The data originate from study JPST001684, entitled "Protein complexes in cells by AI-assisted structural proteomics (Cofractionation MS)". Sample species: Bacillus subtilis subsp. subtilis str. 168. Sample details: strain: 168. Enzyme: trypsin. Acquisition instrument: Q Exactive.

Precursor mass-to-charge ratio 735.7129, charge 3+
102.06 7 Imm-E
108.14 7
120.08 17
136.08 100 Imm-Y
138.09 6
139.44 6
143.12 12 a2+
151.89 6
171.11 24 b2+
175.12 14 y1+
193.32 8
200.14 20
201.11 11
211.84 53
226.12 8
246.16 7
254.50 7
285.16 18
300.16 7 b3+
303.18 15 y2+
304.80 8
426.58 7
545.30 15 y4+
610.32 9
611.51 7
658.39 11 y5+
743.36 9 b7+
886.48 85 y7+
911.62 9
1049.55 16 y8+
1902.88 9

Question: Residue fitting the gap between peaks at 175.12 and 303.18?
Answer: Taking the difference yields 128.06, in agreement with glutamine (Q), residue mass 128.06.

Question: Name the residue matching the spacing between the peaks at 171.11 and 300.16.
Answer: They sit 129.05 apart, and that matches glutamate (E) (residue mass 129.04).

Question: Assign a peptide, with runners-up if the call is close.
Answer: VAELSDQLSNVYPMLLEQR
Match confidence: 99%